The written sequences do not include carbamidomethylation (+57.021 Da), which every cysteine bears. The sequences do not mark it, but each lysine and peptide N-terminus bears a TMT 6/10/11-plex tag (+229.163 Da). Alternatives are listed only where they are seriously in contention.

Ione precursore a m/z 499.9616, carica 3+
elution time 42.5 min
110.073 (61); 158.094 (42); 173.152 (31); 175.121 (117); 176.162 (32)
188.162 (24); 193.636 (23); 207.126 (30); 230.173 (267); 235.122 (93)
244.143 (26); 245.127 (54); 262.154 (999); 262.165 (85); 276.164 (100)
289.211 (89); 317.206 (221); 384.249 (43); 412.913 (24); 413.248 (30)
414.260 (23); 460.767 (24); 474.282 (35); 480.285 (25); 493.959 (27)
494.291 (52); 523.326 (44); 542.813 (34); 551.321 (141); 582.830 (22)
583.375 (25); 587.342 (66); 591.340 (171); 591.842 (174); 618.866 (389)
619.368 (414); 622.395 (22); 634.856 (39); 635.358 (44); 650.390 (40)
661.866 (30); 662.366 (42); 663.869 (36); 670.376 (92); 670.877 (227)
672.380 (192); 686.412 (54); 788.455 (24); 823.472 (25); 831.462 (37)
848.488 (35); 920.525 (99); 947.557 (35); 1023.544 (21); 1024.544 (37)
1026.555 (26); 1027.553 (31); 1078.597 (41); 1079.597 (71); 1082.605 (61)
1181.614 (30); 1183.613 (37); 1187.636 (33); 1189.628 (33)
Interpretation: SPHVNKDSR, 0.99
Modified residues: only the fixed ones
Calculated mass: 1496.8465 Da
Error: +11.0 ppm
Explained intensity: 72%
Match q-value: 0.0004
Protein match: Small ribosomal subunit protein uS10 (rpsJ, B8G1W5)
Taxon: Desulfitobacterium hafniense
Neutral mass: 1496.863 Da
Residues whose order the peaks leave open: N5-D7
Matched peaks:
110.073: imm(H)
158.094: y1-NH3
175.121: y1
207.126: int PH-CO
230.173: whole tag
235.122: int PH
244.143: y2-H2O
245.127: y2-NH3
262.154: y2
276.164: b3++
289.211: a1
317.206: b1
414.260: b2
474.282: y6++
493.959: p-H2O+++
494.291: p-NH3+++
523.326: a3
542.813: y7++
551.321: b3
582.830: y8-NH3++
587.342: int NKD
591.340: y8++
591.842: y8++ isotope
618.866: b7++
619.368: b7++ isotope
622.395: a4
650.390: b4
686.412: int VNKD
831.462: y5-NH3
848.488: y5
920.525: int PHVNKD
947.557: y6

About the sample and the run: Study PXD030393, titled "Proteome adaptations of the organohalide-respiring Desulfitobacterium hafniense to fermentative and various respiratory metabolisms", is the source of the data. The sample was obtained from Desulfitobacterium hafniense DCB-2. Experimental condition: strain: DCB-2; material: cells; extract: OFF-Gel peptide fraction; fraction: 12. Proteolytic enzyme: trypsin. Instrument: Orbitrap Fusion Lumos; fragmentation: HCD.